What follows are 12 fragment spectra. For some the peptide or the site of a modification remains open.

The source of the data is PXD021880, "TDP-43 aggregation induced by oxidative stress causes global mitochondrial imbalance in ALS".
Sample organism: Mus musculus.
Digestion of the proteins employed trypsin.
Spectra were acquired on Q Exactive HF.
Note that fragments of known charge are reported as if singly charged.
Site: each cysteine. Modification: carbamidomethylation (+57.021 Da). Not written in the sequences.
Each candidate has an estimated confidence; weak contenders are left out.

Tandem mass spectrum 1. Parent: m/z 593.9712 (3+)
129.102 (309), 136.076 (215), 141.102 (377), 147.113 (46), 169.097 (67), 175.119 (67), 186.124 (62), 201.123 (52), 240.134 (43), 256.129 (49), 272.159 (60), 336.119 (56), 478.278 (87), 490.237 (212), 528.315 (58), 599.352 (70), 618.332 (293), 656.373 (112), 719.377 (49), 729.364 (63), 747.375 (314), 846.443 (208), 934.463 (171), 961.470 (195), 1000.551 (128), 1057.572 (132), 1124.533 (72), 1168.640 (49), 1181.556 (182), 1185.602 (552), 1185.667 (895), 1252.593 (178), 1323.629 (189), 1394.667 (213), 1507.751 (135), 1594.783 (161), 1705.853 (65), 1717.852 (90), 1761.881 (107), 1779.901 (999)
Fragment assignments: 1779.90 = precursor; 1394.67 = y13; 961.47 = b9; 1594.78 = y15; 1507.75 = y14; 169.10 = b2-NH3; 175.12 = y1; 186.12 = b2; 256.13 = b3-NH3
Proposed peptides:
1. KGSISSTWNQTGTVTGR: 90%
Matched intensity: 26%
Species: Mus musculus
Precursor neutral mass: 1778.892 Da

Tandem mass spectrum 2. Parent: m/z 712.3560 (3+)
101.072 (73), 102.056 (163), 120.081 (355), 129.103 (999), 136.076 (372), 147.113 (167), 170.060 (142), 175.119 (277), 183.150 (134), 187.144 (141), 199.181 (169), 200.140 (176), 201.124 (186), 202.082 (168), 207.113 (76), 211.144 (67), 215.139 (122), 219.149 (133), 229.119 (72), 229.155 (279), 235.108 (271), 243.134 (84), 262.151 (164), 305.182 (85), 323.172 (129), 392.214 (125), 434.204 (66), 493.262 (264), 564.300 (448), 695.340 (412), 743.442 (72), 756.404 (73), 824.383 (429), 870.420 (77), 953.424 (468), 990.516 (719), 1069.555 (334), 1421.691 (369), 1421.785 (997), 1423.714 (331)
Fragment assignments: 129.10 = y1-H2O; 953.42 = y9; 564.30 = y6; 824.38 = y8; 695.34 = y7; 1069.56 = b10; 493.26 = y5; 201.12 = y2-NH3; 200.14 = b2; 147.11 = y1; 102.06 = imm E; 392.21 = y4; 305.18 = y3
Proposed peptides:
1. KAPKEELASDLEEMATSSAK: 99%
Matched intensity: 42%
Species: Mus musculus
Precursor neutral mass: 2134.046 Da

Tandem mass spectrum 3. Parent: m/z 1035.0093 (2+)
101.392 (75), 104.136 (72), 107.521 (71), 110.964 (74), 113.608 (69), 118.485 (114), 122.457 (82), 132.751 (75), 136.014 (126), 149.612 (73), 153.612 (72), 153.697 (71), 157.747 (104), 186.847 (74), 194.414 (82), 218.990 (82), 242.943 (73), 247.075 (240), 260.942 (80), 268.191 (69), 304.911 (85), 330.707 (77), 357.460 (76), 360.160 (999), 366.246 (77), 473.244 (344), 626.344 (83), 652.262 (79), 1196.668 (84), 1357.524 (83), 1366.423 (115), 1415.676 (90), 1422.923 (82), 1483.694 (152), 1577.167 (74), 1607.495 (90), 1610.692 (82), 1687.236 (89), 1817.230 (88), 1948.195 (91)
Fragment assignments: 360.16 = b3; 473.24 = b4; 247.08 = b2; 1483.69 = y14
Proposed peptides:
1. DMIILPEM(+15.99)VGSMVGVYNGK: 35%
2. DMIILPEMVGSM(+15.99)VGVYNGK: 20%
Precursor neutral mass: 2068.004 Da

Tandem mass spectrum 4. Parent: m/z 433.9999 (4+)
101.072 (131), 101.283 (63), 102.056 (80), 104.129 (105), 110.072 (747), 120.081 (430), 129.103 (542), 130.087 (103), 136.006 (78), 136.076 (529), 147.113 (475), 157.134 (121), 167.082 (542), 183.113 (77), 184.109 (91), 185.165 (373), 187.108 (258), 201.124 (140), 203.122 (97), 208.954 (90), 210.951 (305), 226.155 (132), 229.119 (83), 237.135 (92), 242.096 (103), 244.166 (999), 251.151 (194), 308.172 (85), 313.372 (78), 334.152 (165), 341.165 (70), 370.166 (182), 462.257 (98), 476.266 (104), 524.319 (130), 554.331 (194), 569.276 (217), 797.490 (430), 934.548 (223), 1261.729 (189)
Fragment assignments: 244.17 = y2; 110.07 = imm H; 129.10 = y1-H2O; 147.11 = y1; 797.49 = y8; 934.55 = y9; 569.28 = b5-H2O; 251.15 = int(LH); 554.33 = int(PGKATV); 1261.73 = y12; 201.12 = int(TV); 226.16 = y2-H2O; 101.07 = a1; 524.32 = y10++; 130.09 = y1-NH3; 242.10 = b2-H2O; 229.12 = int(ID); 183.11 = int(TV-H2O); 341.17 = b3-H2O
Proposed peptides:
1. QMVIDVLHPGKATVPK: 90%
Matched intensity: 57%
Species: Mus musculus
Precursor neutral mass: 1731.970 Da

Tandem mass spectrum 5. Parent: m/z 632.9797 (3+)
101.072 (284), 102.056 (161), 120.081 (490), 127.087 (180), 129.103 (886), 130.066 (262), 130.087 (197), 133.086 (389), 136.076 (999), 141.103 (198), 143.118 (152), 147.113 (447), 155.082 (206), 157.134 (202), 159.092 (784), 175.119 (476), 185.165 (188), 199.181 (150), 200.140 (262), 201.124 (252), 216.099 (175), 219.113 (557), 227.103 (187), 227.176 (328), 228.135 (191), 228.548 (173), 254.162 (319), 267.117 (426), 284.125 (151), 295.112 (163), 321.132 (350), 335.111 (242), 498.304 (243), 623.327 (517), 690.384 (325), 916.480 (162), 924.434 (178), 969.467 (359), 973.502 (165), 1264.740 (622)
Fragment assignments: 129.10 = y1-H2O; 159.09 = imm W; 623.33 = b6; 120.08 = imm F; 147.11 = y1; 690.38 = y6; 254.16 = b2; 101.07 = imm Q; 130.09 = y1-NH3; 924.43 = b8; 973.50 = y9; 916.48 = y8; 102.06 = imm E; 284.13 = int(GPE)
Proposed peptides:
1. RPGPSQWDGPEGPEFLK: 90%
Matched intensity: 39%
Species: Mus musculus
Precursor neutral mass: 1895.917 Da

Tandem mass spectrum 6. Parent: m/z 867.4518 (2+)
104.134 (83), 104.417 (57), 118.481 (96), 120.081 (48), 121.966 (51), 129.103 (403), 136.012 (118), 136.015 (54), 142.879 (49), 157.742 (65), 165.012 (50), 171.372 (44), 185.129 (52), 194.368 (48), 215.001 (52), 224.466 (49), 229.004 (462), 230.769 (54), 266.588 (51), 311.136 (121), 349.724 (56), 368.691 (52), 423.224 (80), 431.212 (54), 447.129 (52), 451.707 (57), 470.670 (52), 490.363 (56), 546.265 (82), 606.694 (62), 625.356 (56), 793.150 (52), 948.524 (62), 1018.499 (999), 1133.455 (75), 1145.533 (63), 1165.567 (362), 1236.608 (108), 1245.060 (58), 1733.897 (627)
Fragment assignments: 1018.50 = y10; 1733.90 = precursor; 1165.57 = y11; 1236.61 = y12; 546.27 = y6; 120.08 = imm F
Proposed peptides:
1. KIQQAFPVFEGAEGGR: 90%
Matched intensity: 44%
Precursor neutral mass: 1732.889 Da

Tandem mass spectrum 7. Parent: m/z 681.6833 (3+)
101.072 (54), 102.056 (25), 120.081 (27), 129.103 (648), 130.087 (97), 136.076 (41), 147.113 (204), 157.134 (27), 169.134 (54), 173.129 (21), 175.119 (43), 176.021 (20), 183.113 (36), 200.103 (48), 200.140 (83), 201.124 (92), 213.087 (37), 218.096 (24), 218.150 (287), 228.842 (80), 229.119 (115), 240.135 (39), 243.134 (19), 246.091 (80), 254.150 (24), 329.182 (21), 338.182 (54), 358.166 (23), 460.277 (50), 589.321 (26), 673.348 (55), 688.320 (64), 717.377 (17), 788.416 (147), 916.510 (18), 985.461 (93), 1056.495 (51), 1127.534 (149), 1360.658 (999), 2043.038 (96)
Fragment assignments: 129.10 = y1-H2O; 218.15 = y2; 147.11 = y1; 1127.53 = b10; 788.42 = y7; 229.12 = b2; 130.09 = y1-NH3; 2043.04 = precursor; 985.46 = b8; 201.12 = a2; 200.14 = y2-H2O; 101.07 = imm Q; 1056.50 = b9; 460.28 = y4; 589.32 = y5; 102.06 = imm E; 329.18 = y3-H2O; 916.51 = y8; 717.38 = y6
Proposed peptides:
1. LDELRDQDAAKAQELEAK: 99%
Matched intensity: 56%
Species: Mus musculus
Precursor neutral mass: 2042.028 Da

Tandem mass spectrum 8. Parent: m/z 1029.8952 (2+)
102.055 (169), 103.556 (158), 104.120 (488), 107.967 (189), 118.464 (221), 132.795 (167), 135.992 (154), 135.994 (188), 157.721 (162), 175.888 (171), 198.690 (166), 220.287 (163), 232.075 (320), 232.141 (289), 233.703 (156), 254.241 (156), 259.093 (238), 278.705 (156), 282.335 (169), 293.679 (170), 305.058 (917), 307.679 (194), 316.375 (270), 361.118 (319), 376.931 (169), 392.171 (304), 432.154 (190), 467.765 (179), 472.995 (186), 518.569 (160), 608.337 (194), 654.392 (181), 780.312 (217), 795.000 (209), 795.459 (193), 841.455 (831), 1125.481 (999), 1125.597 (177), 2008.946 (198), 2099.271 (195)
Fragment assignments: 1125.48 = y9; 232.08 = b2; 361.12 = b3; 392.17 = y3; 232.14 = y2; 780.31 = y6; 432.15 = b4; 102.06 = imm E
Proposed peptides:
1. ACEAEEEDPTFCEVCGR: 90%
Matched intensity: 27%
Species: Mus musculus
Precursor neutral mass: 2057.776 Da

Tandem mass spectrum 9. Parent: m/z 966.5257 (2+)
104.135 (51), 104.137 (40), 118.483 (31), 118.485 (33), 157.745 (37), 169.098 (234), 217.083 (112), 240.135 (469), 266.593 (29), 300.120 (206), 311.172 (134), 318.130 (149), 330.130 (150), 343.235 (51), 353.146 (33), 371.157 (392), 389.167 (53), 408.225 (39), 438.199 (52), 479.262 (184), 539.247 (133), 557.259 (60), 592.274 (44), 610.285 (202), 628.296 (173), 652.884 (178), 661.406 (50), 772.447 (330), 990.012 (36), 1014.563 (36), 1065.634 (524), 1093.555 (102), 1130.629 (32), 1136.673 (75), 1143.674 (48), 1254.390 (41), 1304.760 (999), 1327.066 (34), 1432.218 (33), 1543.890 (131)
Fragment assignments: 1304.76 = y13; 1065.63 = y10; 240.14 = int(APA); 371.16 = b4-H2O; 772.45 = y16++; 169.10 = int(AP); 300.12 = b3-H2O; 610.29 = b7-H2O; 479.26 = int(PAAPAA); 652.88 = y13++; 628.30 = b7; 318.13 = b3; 311.17 = int(APAA); 539.25 = b6-H2O; 1543.89 = y16; 217.08 = b2; 1136.67 = y11; 557.26 = b6; 389.17 = b4; 343.24 = y3; 408.23 = int(PAAPA)
Proposed peptides:
1. SETAPAAPAAPAPVEKTPVK: 90%
Matched intensity: 84%
Species: Mus musculus
Precursor neutral mass: 1931.037 Da

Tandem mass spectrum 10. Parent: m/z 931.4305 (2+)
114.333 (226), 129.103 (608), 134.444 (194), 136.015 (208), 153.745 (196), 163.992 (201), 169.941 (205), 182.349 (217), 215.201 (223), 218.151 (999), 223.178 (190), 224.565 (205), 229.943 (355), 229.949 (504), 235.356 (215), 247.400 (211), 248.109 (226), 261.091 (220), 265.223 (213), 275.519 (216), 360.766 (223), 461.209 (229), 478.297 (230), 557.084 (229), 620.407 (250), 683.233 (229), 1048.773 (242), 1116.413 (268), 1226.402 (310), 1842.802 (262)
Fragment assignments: 218.15 = y2; 129.10 = y1-H2O; 461.21 = b4; 261.09 = b2
Proposed peptides:
1. MELSKLDEDDYAYAAK: 60%
Precursor neutral mass: 1860.846 Da

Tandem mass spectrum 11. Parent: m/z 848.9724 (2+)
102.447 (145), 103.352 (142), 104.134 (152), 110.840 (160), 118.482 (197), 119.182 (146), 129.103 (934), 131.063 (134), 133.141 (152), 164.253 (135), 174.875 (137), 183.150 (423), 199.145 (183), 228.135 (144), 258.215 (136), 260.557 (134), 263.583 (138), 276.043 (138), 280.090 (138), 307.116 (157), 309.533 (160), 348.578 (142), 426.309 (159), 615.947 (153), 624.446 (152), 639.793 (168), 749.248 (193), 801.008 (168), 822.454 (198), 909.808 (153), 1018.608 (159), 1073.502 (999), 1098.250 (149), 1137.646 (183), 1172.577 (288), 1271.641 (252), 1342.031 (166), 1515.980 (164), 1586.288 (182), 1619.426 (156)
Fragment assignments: 1073.50 = y8; 1172.58 = y9; 1271.64 = y10; 426.31 = b4; 624.45 = b6
Proposed peptides:
1. KVVVVVPNEEDWKR: 60%
Precursor neutral mass: 1695.930 Da

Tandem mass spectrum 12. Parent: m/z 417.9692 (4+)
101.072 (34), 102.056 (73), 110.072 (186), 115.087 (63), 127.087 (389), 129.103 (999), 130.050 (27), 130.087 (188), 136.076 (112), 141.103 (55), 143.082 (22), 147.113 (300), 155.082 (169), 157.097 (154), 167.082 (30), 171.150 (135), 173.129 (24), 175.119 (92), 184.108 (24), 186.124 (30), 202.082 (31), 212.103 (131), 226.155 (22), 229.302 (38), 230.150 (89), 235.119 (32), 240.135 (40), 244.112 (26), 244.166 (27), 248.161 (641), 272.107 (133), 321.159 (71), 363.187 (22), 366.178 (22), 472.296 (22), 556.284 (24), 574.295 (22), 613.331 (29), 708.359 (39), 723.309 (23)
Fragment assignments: 129.10 = a2; 248.16 = y2; 127.09 = int(GP-CO); 147.11 = y1; 130.09 = y1-NH3; 110.07 = imm H; 155.08 = int(GP); 157.10 = b2; 212.10 = int(PN); 230.15 = y2-H2O; 102.06 = imm E; 708.36 = y12++; 202.08 = int(NS); 613.33 = y5; 184.11 = int(PN-CO); 366.18 = int(HLD); 226.16 = a3; 363.19 = y3
Proposed peptides:
1. VGPNSSEEKKHLDTK: 90%
Matched intensity: 76%
Species: Mus musculus
Precursor neutral mass: 1667.848 Da